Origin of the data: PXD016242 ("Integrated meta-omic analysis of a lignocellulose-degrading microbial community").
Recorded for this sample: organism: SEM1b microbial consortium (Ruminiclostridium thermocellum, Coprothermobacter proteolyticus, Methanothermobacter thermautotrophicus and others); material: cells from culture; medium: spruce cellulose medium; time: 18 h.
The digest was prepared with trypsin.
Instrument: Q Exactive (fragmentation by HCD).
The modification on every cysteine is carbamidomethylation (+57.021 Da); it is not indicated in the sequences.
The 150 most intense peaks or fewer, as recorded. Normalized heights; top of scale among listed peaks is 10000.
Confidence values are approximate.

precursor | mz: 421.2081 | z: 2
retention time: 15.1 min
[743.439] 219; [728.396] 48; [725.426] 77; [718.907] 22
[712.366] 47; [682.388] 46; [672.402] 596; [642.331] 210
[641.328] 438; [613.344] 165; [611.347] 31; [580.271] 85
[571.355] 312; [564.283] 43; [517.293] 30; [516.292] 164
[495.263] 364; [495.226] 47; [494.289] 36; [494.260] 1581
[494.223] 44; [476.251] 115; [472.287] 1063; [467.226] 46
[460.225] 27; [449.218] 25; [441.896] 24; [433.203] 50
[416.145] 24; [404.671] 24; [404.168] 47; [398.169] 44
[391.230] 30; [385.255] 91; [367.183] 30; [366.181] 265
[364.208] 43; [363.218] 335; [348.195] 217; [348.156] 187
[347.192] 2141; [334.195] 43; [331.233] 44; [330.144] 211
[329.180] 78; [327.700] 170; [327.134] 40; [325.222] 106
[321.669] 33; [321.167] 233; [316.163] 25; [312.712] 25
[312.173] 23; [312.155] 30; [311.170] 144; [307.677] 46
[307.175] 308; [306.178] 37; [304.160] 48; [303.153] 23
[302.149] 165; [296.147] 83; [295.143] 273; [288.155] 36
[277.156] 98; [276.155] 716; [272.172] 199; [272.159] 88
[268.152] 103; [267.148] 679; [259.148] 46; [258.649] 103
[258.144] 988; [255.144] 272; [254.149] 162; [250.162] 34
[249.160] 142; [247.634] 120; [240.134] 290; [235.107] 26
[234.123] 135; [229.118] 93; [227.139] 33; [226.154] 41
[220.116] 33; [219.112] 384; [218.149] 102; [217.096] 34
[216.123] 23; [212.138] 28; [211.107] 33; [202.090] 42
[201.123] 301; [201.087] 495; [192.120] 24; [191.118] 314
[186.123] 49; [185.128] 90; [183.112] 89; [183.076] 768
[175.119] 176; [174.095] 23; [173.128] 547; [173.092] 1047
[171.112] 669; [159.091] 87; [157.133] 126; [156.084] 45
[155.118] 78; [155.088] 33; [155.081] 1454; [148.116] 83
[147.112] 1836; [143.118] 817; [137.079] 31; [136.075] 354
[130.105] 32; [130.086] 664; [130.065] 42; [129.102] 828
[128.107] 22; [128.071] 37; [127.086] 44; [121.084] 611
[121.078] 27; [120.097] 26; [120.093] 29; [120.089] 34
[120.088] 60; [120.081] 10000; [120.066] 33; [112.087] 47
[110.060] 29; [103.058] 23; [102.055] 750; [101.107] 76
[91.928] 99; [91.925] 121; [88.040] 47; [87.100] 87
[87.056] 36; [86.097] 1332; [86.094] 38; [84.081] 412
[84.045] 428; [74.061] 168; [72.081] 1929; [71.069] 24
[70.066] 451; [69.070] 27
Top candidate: EAFFAEK - 99%
Mods: none | Molecular formula: C40H56N8O12 | Precursor mass error: -0.1 ppm | Matched intensity: 62% | Backbone bonds with an ion: 6 of 6 | Source protein: Arginine decarboxylase (COPRO5265_0657, B5Y8A8) | Residues: 413-419 | Measured neutral mass: 840.402 Da | Residues whose order the peaks leave open: none
Fragment ions: 84.045 [imm E-H2O], 84.081 [imm K-NH3], 101.107 [imm K], 102.055 [a_1], 103.058 [a_1 M+1], 120.081 [imm F], 129.102 [y_1-H2O], 130.086 [y_1-NH3], 130.105 [y_1-H2O M+1], 147.112 [y_1], 148.116 [y_1 M+1], 173.092 [a_2], 174.095 [a_2 M+1], 183.076 [b_2-H2O], 191.118 [AF-CO internal], 192.120 [AF-CO internal M+1], 201.087 [b_2], 202.090 [b_2 M+1], 219.112 [AF internal], 220.116 [AF internal M+1], 247.634 [y_4++], 258.144 [y_2-H2O], 259.148 [y_2-H2O M+1], 267.148 [FF-CO internal], 268.152 [FF-CO internal M+1], 276.155 [y_2], 277.156 [y_2 M+1], 295.143 [FF internal], 296.147 [FF internal M+1], 321.167 [y_5++], 321.669 [y_5++ M+1], 329.180 [y_3-H2O], 330.144 [b_3-H2O], 347.192 [y_3], 348.156 [b_3], 348.195 [y_3 M+1], 366.181 [AFF internal], 367.183 [AFF internal M+1], 467.226 [a_4], 476.251 [y_4-H2O], 494.260 [y_4], 495.226 [b_4], 495.263 [y_4 M+1], 641.328 [y_5], 642.331 [y_5 M+1], 712.366 [y_6]
Apparently also in the isolation window: VATVSLPR [z=2] - 171.112 [b_2], 175.119 [y_1], 272.159 [b_3], 272.172 [y_2], 385.255 [y_3], 472.287 [y_4], 571.355 [y_5], 672.402 [y_6], 743.439 [y_7]